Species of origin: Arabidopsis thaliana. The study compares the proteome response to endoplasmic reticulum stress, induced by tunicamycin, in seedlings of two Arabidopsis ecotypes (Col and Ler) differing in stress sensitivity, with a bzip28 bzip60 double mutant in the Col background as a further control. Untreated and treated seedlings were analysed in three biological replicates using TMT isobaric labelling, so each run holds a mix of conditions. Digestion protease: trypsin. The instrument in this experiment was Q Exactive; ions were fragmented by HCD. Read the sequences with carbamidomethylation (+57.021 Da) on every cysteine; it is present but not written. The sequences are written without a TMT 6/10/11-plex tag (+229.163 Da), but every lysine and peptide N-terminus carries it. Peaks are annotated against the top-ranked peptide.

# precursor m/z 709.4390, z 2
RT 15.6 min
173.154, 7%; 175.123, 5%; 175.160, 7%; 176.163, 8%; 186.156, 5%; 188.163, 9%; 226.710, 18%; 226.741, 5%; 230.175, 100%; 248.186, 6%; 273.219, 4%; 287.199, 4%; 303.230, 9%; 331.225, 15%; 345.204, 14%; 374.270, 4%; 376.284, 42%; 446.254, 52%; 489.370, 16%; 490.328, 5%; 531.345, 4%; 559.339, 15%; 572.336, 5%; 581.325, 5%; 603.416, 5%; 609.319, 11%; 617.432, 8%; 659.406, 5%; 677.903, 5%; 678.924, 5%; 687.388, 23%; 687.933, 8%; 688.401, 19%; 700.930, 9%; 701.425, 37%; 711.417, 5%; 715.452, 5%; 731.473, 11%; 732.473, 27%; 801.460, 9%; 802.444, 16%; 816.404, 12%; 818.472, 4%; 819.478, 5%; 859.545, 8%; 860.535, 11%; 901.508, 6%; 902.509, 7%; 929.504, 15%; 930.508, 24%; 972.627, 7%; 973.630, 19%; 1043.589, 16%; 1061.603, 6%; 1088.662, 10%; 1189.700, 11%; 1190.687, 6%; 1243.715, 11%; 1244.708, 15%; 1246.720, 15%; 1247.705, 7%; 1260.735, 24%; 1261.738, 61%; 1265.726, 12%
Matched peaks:
376.284,y1 +K
489.370,y2 +L
617.432,y3 +Q
731.473,y4 +N
859.545,y5 +Q
972.627,y6 +L
331.225,b1 +T
446.254,b2 +D
559.339,b3 +L
801.460,b5 +QN
929.504,b6 +Q
303.230,a1
531.345,a3
901.508,a6
700.930,precursor-NH3++
230.175,intact tag
Top hit: TDLQNQLK (confidence 0.99)
Elemental formula: C56[13C]8H110N14[15N]2O19 | Monoisotopic mass: 1416.8342 Da | Precursor error: +20.6 ppm | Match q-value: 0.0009 | Neutral mass: 1416.863 Da